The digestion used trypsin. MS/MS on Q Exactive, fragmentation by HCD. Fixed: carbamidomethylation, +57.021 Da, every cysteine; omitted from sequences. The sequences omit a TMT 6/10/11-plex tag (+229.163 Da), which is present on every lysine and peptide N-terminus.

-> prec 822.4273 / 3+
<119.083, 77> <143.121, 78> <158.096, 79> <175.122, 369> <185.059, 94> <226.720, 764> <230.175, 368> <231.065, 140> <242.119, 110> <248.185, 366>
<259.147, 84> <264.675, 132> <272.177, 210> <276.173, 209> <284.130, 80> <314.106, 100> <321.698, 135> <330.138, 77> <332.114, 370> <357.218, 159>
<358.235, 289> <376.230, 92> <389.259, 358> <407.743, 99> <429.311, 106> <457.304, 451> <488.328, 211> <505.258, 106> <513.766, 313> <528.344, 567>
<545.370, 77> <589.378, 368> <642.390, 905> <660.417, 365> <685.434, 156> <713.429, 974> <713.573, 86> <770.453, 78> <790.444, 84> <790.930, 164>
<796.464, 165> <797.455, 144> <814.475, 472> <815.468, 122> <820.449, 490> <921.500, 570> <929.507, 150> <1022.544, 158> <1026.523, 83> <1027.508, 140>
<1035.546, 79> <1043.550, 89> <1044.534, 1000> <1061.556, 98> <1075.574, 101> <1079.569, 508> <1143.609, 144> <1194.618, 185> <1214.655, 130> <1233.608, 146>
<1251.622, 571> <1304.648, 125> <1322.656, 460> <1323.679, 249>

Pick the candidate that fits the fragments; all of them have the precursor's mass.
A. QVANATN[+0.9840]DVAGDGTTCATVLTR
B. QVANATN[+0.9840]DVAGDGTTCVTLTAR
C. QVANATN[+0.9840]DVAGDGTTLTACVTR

Answer: A
In terms of matched b and y ions, the counts are 22 for A, 19 for B and 19 for C.

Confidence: 0.98
Peak annotations: 158.096 y1-NH3; 175.122 y1; 230.175 tag ion; 231.065 int(N[+0.9840]D); 259.147 y2-NH3; 276.173 y2; 314.106 int(TN[+0.9840]D-H2O); 330.138 int(N[+0.9840]DV); 332.114 int(TN[+0.9840]D); 358.235 b1; 389.259 y3; 429.311 a2; 457.304 b2; 488.328 y4; 528.344 b3; 589.378 y5; 642.390 b4; 660.417 y6; 685.434 a5; 713.429 b5; 796.464 b6-H2O; 797.455 b6-NH3; 814.475 b6; 815.468 b6 M+1; 820.449 y7; 921.500 y8; 929.507 b7; 1022.544 y9; 1026.523 b8-H2O; 1027.508 b8-NH3; 1044.534 b8; 1061.556 y10-H2O; 1079.569 y10; 1143.609 b9; 1214.655 b10; 1233.608 y12-H2O; 1251.622 y12; 1304.648 y13-H2O; 1322.656 y13; 1323.679 y13 M+1